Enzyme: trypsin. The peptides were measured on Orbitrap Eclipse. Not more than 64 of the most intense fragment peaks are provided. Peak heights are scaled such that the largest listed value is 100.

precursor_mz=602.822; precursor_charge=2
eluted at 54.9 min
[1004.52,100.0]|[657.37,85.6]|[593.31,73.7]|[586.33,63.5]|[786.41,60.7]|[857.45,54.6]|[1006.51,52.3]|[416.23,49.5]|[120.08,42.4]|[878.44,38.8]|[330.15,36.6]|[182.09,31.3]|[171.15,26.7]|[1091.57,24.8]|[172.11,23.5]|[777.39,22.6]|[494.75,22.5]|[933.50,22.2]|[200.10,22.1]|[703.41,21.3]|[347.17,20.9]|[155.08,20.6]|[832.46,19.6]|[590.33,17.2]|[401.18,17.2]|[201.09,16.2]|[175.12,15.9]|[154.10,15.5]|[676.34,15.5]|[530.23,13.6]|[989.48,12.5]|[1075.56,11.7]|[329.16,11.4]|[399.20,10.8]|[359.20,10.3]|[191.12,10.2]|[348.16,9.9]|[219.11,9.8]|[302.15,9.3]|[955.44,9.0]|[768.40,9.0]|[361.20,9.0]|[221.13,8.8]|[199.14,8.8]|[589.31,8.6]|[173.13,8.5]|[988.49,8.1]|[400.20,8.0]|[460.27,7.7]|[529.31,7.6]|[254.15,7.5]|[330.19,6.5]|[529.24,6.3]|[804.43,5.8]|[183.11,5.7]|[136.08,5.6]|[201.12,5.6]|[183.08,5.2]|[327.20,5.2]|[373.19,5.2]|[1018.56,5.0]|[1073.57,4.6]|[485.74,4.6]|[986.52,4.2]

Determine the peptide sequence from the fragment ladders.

The precursor ion at m/z 602.822 carries charge 2+, so its neutral mass is 1203.629 Da.

y ladder as read from the C-terminus, with water plus a proton (19.018) as the base:
y1 175.12: +156.10 = R
y2 361.20: +186.08 = W
y3 460.27: +99.07 = V
y4 589.31: +129.04 = E
y5 676.34: +87.03 = S
y6 777.39: +101.05 = T
y7 878.44: +101.05 = T
y8 1006.51: +128.07 = Q
What remains between the final y ion and the whole peptide (MH+)? 198.13 = maybe V + V

From a start of one proton (1.007), the b ions read from the N-terminal end:
b2 199.14: +198.13 = maybe V + V
b3 327.20: +128.06 = Q

What the steps support is {198.13}QTTSEVWR; they leave the rest open.

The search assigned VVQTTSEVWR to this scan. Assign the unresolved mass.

VV weighs 198.137, for the gap of 198.13.
The peptide's calculated mass is 1203.625 Da.

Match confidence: very high, 99%
Assigned peaks: 1006.51 y8, 878.44 y7, 171.15 a2, 777.39 y6, 494.75 y8-H2O²⁺, 175.12 y1, 676.34 y5, 989.48 y8-NH3, 361.20 y2, 199.14 b2, 589.31 y4, 988.49 y8-H2O, 460.27 y3, 327.20 b3
Probable second peptide in the scan: QAFAEAGIGPSR, 2+, precursor 602.31. Ions: 200.10 b2, 347.17 b3, 359.20 y3, 416.23 y4, 529.31 y5, 586.33 y6, 657.37 y7, 786.41 y8, 857.45 y9, 1004.52 y10, 1075.56 y11